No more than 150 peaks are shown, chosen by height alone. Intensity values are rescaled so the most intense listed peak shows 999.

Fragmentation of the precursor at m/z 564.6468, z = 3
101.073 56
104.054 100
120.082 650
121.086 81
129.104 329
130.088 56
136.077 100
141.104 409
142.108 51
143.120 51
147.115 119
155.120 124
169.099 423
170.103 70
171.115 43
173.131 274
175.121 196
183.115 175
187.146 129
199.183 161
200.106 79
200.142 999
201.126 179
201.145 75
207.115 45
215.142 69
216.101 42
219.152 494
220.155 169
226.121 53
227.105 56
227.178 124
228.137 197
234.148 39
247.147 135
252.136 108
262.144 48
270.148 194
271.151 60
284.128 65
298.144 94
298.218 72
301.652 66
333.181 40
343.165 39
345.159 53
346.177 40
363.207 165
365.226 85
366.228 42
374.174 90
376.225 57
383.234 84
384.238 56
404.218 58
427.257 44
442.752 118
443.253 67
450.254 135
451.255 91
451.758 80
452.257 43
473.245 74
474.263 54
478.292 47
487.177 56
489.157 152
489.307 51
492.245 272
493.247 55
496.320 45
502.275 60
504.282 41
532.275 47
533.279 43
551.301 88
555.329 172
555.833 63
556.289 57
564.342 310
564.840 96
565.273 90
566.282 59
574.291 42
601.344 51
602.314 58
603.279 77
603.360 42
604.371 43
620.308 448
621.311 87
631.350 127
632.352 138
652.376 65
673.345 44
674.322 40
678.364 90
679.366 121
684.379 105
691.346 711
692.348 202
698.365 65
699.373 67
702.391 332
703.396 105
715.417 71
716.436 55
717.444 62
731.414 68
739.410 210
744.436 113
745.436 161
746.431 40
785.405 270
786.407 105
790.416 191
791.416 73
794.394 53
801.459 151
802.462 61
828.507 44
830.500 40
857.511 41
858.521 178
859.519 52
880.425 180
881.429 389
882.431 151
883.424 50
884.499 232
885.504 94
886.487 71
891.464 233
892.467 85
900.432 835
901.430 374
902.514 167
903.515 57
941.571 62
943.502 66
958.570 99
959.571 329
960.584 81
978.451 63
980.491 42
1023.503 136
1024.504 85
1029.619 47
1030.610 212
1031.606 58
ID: ALKP[Oxidation]EFVTVAQESTR (prob. 55%); something else (prob. 45%)
Observed mass: 1690.919 Da
Annotated peaks:
101.073  Q immonium
120.082  F immonium
121.086  F immonium isotope
175.121  y(1)
301.652  y(5)-H2O^2+
346.177  y(6)^2+
363.207  y(3)
442.752  b(8)-H2O^2+
443.253  b(8)-H2O^2+ isotope
492.245  y(4)
493.247  y(4) isotope
603.279  y(5)-NH3
620.308  y(5)
621.311  y(5) isotope
674.322  y(6)-NH3
684.379  b(6)-H2O
691.346  y(6)
692.348  y(6) isotope
702.391  b(6)
703.396  b(6) isotope
790.416  y(7)
791.416  y(7) isotope
801.459  b(7)
802.462  b(7) isotope
884.499  b(8)-H2O
885.504  b(8)-H2O isotope
891.464  y(8)
892.467  y(8) isotope
902.514  b(8)
903.515  b(8) isotope

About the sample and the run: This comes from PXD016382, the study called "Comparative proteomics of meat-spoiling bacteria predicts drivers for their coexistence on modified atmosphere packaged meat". Protease: trypsin. Instrument used: Q Exactive HF-X. Fragmentation used: HCD.